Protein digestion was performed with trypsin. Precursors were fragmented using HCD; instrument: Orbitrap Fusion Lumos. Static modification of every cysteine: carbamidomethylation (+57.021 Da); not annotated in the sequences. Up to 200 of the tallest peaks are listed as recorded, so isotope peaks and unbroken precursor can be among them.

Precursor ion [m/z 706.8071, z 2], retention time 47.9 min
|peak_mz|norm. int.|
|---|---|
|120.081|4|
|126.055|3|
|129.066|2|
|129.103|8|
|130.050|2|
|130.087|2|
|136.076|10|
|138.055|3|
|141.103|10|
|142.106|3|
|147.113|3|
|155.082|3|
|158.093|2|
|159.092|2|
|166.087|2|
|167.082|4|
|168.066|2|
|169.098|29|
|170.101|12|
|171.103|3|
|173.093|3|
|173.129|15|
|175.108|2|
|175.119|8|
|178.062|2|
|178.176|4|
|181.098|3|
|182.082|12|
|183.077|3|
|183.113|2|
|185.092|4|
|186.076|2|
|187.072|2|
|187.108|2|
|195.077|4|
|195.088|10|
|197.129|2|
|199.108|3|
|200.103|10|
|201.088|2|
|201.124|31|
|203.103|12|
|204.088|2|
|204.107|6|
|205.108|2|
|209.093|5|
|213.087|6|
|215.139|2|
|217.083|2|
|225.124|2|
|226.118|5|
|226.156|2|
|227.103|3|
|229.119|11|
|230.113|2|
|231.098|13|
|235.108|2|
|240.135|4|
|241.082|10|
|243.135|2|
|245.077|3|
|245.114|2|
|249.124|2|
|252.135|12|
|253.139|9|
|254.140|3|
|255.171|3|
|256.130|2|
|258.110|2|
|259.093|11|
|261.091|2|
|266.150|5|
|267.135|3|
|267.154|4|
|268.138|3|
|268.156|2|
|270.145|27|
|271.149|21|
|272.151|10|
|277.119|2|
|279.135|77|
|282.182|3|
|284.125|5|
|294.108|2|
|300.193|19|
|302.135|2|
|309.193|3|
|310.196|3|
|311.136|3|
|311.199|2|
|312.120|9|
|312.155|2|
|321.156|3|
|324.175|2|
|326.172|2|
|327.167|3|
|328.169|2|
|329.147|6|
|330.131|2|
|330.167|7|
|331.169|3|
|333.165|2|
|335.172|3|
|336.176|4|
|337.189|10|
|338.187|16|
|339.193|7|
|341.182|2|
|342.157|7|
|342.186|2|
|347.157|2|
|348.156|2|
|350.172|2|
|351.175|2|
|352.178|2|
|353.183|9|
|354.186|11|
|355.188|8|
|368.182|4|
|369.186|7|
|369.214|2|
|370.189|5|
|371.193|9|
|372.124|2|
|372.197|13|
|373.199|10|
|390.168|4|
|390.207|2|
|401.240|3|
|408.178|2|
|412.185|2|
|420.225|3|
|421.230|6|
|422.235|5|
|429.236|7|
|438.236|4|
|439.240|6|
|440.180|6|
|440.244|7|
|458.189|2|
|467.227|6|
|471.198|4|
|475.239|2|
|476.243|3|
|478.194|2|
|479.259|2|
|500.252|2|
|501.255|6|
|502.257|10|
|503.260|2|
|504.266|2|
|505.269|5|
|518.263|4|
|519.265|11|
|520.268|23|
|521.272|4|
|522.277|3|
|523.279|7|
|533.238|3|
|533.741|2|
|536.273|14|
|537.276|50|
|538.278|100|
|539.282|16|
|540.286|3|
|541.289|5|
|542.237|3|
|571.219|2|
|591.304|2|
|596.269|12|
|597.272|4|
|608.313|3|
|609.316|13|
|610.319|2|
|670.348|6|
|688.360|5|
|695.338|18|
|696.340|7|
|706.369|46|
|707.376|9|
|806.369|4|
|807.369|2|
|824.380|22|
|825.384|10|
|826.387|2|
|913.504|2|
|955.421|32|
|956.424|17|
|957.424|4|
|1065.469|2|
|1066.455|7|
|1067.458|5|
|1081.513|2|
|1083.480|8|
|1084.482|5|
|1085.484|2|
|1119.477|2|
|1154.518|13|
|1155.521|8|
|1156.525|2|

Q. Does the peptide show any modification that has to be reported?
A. Yes, the peptide bears deamidation on Q9.

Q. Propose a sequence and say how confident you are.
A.
1) EEAQMEVEQ[Deamidated]YR	very strong

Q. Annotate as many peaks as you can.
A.
175.119: y1
338.187: y2
467.227: y3
596.269: y4
695.338: y5
824.380: y6
955.421: y7
1083.480: y8
1154.518: y9
259.093: b2
330.131: b3
458.189: b4
158.093: y1-NH3
321.156: y2-NH3
806.369: y6-H2O
1065.469: y8-H2O
1066.455: y8-NH3
533.238: y8-H2O 2+
241.082: b2-H2O
312.120: b3-H2O
440.180: b4-H2O
571.219: b5-H2O
231.098: a2
302.135: a3
311.136: internal EAQ-H2O
329.147: internal EAQ
136.076: immonium Y
339.193: y2 iso1
533.741: y8-H2O 2+ iso1
597.272: y4 iso1
696.340: y5 iso1
807.369: y6-H2O iso1
825.384: y6 iso1
826.387: y6 iso2
956.424: y7 iso1
957.424: y7 iso2
1067.458: y8-NH3 iso1
1084.482: y8 iso1
1085.484: y8 iso2
1155.521: y9 iso1
1156.525: y9 iso2

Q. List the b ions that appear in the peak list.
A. b2, b3 and b4.

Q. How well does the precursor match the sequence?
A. The deviation from the calculated m/z of 706.8036 is +5.0 ppm.

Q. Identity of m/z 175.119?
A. m/z 175.119 is labelled y1, which refers to the last residue (R), charge 1+.